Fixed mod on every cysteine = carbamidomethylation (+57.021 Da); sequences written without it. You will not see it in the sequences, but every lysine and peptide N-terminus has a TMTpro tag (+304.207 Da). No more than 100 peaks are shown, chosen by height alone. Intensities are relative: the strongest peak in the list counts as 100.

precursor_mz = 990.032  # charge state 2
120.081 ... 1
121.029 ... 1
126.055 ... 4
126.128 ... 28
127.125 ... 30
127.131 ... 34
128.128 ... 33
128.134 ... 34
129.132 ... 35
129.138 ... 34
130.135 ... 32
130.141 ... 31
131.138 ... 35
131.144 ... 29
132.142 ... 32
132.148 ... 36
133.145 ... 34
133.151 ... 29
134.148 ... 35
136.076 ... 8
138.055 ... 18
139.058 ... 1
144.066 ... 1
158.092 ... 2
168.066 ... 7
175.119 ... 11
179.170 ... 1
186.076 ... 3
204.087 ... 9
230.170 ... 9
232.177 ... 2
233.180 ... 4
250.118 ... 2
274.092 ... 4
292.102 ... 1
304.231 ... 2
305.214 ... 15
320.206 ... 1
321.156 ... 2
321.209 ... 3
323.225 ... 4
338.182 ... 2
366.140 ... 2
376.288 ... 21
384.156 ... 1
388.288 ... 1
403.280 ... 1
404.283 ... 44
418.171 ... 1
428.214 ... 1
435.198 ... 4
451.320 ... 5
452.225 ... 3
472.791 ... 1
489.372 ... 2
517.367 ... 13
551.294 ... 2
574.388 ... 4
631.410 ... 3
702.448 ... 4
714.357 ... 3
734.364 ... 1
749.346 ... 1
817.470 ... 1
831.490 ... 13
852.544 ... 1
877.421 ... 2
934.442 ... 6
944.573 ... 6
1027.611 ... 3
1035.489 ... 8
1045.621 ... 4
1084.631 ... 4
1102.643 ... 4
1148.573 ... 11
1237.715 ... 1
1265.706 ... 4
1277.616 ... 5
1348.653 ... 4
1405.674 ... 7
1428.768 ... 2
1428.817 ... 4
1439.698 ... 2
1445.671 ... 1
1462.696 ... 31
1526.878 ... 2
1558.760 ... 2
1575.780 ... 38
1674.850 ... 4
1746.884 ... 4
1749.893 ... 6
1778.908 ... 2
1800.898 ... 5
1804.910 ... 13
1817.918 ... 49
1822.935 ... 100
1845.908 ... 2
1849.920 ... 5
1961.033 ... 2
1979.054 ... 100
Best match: VIGGAEITGYYVNYR [99%]
Modifications: only the fixed ones; Molecular formula: C85[13C]7H140N20[15N]2O26; Calculated mass: 1978.0485 Da; Backbone bonds with an ion: 14 of 14; Protein's organism: Python bivittatus
Fragment ions: 1979.054 is precursor, 404.283 is b1, 1575.780 is y14, 132.148 is reporter ion, 129.132 is reporter ion, 131.138 is reporter ion, 134.148 is reporter ion, 129.138 is reporter ion, 128.134 is reporter ion, 127.131 is reporter ion, 133.145 is reporter ion, 128.128 is reporter ion, 132.142 is reporter ion, 130.135 is reporter ion, 130.141 is reporter ion, 1462.696 is y13, 127.125 is reporter ion, 133.151 is reporter ion, 131.144 is reporter ion, 126.128 is reporter ion, 376.288 is a1, 305.214 is intact tag, 517.367 is b2, 831.490 is b6, 1148.573 is y9, 175.119 is y1, 1035.489 is y8, 136.076 is Imm-Y, 1405.674 is y12, 934.442 is y7, 944.573 is b7, 1277.616 is y10, 1084.631 is b9-H2O, 1265.706 is b10, 702.448 is b5, 574.388 is b3, 1102.643 is b9, 1045.621 is b8, 1348.653 is y11, 435.198 is y3-NH3, 1027.611 is b8-H2O, 631.410 is b4, 714.357 is y5, 452.225 is y3, 321.156 is y2-NH3, 338.182 is y2, 551.294 is y4, 1428.768 is b11, 489.372 is a2, 877.421 is y6, 158.092 is y1-NH3, 1558.760 is y14-NH3, 1237.715 is a10, 1445.671 is y13-NH3, 384.156 is internal GYY

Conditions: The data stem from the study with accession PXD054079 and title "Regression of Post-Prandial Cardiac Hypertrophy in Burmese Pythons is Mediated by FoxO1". Source species: Python bivittatus. The sample: material: heart ventricle tissue; mixed: pooled feeding timepoints (TMT multiplex). The proteins had been digested by trypsin. The instrument in this experiment was Q Exactive HF-X. The software merged each recognised isotope cluster into one peak at charge 1.